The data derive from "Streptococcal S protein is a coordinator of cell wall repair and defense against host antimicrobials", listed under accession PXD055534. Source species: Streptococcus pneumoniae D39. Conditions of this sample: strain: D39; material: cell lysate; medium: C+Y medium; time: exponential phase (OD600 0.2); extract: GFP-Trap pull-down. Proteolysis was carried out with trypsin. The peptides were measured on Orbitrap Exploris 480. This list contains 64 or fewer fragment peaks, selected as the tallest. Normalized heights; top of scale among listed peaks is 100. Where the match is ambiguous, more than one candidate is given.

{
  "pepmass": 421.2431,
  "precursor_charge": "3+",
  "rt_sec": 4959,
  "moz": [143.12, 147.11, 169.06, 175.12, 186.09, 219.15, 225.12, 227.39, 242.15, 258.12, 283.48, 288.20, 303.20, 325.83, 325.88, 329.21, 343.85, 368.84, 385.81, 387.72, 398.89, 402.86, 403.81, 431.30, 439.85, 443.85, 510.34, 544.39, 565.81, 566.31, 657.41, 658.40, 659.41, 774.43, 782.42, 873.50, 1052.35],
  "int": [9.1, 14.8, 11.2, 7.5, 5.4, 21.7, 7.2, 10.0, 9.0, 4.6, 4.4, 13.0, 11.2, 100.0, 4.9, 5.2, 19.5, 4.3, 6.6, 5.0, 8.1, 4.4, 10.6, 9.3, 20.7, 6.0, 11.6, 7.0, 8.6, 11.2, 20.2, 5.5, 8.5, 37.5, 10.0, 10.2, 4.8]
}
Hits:
  LQFVDDIKGVK | 99%
Precursor error: -0.3 ppm
Matched intensity: 30%
From protein: UDP-N-acetylmuramoylalanine--D-glutamate ligase (murD, Q04LK1)
Taxon: Streptococcus pneumoniae
Order taken from the database: L1-Q2, G9-V10
Matched peaks: y1 = 147.11 | y3 = 303.20 | y4 = 431.30 | y5 = 544.39 | y6 = 659.41 | y7 = 774.43 | y7²⁺ = 387.72 | y8 = 873.50 | b2 = 242.15 | y10-H2O²⁺ = 565.81 | y10-NH3²⁺ = 566.31 | b2-NH3 = 225.12